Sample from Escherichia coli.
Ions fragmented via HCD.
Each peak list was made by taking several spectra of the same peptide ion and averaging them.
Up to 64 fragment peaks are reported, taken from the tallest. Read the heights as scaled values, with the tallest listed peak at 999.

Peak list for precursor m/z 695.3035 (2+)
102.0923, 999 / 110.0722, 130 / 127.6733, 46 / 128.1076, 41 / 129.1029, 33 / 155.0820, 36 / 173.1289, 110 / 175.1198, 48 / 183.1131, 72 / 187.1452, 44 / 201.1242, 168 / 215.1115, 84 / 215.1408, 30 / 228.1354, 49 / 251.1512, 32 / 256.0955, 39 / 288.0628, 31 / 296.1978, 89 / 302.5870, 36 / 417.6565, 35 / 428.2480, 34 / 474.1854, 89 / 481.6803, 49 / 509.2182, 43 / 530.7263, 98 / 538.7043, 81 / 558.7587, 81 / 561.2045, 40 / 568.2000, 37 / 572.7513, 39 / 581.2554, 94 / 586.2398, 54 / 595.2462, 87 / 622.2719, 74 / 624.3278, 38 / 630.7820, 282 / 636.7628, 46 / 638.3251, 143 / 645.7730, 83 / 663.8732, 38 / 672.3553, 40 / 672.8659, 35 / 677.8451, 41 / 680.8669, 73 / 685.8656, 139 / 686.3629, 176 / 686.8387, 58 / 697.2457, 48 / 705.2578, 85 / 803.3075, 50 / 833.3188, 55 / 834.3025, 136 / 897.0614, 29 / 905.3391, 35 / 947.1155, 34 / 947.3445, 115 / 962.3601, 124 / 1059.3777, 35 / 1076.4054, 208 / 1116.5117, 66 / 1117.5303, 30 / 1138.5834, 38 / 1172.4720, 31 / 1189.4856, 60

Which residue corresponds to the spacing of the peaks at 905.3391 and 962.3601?
A gap of 57.0210 fits glycine (G), residue mass 57.0215.

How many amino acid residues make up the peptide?
Its length is 10 residues.

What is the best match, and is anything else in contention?
VTINGAHNC(gsh)R, very high

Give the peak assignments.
{"y7": 1076.4054, "b2": 201.1242, "y4": 834.3025, "Imm-H": 110.0722, "y6": 962.3601, "a2": 173.1289, "b3-18": 296.1978, "y8(2+)": 595.2462, "y9(2+)": 645.7730, "y7(2+)": 538.7043, "b2-18": 183.1131, "y8": 1189.4856, "y6(2+)": 481.6803, "y1": 175.1198, "y3": 697.2457, "y9-18(2+)": 636.7628, "y7-17": 1059.3777, "y5": 905.3391, "b4": 428.2480, "y8-17": 1172.4720}

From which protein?
Nucleoid-associated protein YbaB (ybaB, P0A8B5), residues 44 to 53.

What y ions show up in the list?
y1, y3, y4, y5, y6, y7, y8 and y9.

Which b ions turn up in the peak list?
b2 and b4.

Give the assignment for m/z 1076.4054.
At m/z 1076.4054: y7, corresponding to the last 7 residues (NGAHNCR), charge 1+.